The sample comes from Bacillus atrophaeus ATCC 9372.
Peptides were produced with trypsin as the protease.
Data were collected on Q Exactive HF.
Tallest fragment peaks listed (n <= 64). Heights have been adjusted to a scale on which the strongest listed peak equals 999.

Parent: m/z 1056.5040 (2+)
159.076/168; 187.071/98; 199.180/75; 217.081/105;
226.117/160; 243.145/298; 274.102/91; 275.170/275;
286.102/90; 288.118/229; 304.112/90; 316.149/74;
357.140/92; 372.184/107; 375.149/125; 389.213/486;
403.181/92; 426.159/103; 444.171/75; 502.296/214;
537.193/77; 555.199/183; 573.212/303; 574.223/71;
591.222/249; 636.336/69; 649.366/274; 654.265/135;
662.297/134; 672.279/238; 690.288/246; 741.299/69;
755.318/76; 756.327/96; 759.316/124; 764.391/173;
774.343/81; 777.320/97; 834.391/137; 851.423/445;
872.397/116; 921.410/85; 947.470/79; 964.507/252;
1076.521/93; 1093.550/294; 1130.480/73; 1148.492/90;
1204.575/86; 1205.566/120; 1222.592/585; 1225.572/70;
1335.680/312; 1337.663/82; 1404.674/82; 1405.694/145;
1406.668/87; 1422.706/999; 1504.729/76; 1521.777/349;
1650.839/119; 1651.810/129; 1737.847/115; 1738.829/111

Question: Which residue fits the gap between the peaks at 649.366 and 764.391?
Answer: Spacing 115.025 -> aspartate (D), residue mass 115.027.

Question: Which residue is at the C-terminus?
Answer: Glutamine, Q.

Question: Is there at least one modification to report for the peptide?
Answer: No, there is none to report.

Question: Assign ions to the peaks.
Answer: 275.170 is y2+; 389.213 is y3+; 502.296 is y4+; 649.366 is y5+; 764.391 is y6+; 851.423 is y7+; 964.507 is y8+; 1093.550 is y9+; 1222.592 is y10+; 1335.680 is y11+; 1422.706 is y12+; 1521.777 is y13+; 1737.847 is y15+; 159.076 is b2+; 288.118 is b3+; 375.149 is b4+; 591.222 is b6+; 690.288 is b7+; 777.320 is b8+; 1148.492 is b11+; 372.184 is y3-NH3+; 834.391 is y7-NH3+; 1076.521 is y9-NH3+; 1204.575 is y10-H2O+; 1205.566 is y10-NH3+; 357.140 is b4-H2O+; 444.171 is b5-H2O+; 573.212 is b6-H2O+; 672.279 is b7-H2O+; 759.316 is b8-H2O+; 872.397 is b9-H2O+; 1130.480 is b11-H2O+; 662.297 is a7+; 187.071 is GE internal; 217.081 is ES internal; 243.145 is NK internal; 274.102 is GES internal; 286.102 is ESS-H2O internal; 304.112 is ESS internal; 316.149 is SEV internal; 403.181 is SSEV internal

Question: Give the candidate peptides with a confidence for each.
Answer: {"TGESSEVSIEELSDFINKQ": "99%"}

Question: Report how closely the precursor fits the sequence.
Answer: Using the theoretical m/z of 1056.5026, one obtains an error of +1.3 ppm.

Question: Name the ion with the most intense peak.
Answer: m/z 1422.706 corresponds to y12+, i.e. the last 12 residues (SIEELSDFINKQ), charge 1+.

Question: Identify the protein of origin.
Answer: Proline--tRNA ligase (proS, A0ABN3Z888), residues 546 to 564.